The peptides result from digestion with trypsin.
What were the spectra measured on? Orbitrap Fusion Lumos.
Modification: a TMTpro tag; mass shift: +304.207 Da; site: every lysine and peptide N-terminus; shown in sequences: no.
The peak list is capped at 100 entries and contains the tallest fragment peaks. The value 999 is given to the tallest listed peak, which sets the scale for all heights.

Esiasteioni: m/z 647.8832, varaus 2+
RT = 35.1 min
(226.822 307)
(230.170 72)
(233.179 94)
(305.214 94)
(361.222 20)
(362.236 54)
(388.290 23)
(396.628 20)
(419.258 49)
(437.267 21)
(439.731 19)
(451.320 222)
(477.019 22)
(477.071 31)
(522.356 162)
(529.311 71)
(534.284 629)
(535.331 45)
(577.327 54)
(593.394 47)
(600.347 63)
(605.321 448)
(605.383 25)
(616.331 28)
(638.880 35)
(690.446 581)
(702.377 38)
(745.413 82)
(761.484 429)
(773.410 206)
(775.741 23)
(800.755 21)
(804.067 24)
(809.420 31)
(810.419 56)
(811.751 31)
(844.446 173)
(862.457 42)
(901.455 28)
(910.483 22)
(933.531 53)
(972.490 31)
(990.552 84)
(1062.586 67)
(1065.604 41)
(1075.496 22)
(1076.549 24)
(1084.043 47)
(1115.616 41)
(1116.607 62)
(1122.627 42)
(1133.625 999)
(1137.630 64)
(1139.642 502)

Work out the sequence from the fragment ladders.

A precursor at m/z 647.8832 with charge 2+ means a neutral mass of 1293.752 Da.

y series (read from the C-terminus; start 19.018, water plus a proton):
y1 451.320: +432.302 = K(+304.21)
y2 522.356: +71.036 = A
y3 593.394: +71.038 = A
y4 690.446: +97.052 = P
y5 761.484: +71.038 = A
y7 933.531: +172.047 = maybe D + G; order not shown
Subtract the last y ion from the whole peptide (MH+): 361.23 = G with the terminal +304.21

b series read N-terminus first; origin at a proton (1.007):
b1 362.236: +361.229 = G with the terminal +304.21
b2 419.258: +57.022 = G
b3 534.284: +115.026 = tentatively D
b4 605.321: +71.037 = A
b5 702.377: +97.056 = P
b6 773.410: +71.033 = A
b7 844.446: +71.036 = A
Final b -> MH+ less water: 432.30 = K(+304.21)

Sequence with mass gaps: GG[115.026 Da]APAAK.

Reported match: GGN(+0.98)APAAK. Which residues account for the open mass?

115.026: N(+0.98), 115.027 by calculation
The peptide's calculated mass is 1293.754 Da.

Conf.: almost certain
Peaks accounted for: 534.284: b_3; 690.446: y_4; 605.321: b_4; 761.484: y_5; 451.320: y_1; 773.410: b_6; 844.446: b_7; 522.356: y_2; 305.214: cleaved tag; 745.413: a_6; 362.236: b_1; 577.327: a_4; 933.531: y_7; 419.258: b_2; 593.394: y_3; 702.377: b_5; 638.880: precursor-H2O^2